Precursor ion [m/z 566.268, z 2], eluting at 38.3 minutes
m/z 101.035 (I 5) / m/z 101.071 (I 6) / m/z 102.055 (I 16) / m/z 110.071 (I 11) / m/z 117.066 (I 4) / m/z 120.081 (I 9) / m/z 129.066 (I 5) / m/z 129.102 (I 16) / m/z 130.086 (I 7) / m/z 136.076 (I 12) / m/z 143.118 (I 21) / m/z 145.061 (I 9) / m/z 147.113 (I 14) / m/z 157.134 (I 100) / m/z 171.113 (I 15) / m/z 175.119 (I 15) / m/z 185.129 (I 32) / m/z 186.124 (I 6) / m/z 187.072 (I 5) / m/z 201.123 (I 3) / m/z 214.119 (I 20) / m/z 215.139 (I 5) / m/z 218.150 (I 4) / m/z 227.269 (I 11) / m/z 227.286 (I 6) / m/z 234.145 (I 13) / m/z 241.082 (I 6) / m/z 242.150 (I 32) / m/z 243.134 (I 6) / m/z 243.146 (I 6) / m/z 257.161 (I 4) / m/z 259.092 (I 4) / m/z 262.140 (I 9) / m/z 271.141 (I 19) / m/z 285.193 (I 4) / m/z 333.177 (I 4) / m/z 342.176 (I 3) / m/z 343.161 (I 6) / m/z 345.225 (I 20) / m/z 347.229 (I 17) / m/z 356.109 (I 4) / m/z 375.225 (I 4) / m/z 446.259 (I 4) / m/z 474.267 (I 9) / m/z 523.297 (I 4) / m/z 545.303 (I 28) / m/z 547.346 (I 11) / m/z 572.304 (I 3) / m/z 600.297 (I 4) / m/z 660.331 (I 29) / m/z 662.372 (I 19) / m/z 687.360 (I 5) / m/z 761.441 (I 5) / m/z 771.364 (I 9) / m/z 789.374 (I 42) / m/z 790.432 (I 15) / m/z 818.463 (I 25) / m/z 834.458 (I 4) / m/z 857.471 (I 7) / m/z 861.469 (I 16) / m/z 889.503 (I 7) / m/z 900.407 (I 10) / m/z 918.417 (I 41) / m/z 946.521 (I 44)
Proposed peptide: [Carbamyl]-GLEEDAEGLR
Probability: 80%
Could also be: none found
Assignments:
  175.119 y1 +R
  345.225 y3 +GL
  474.267 y4 +E
  545.303 y5 +A
  660.331 y6 +D
  789.374 y7 +E
  918.417 y8 +E
  101.035 b1 +[Carbamyl]-G
  214.119 b2 +L
  343.161 b3 +E
  771.364 y7-H2O
  900.407 y8-H2O
  186.124 a2
  102.055 imm(E)

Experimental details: Cleavage enzyme: trypsin. Fragmentation | HCD.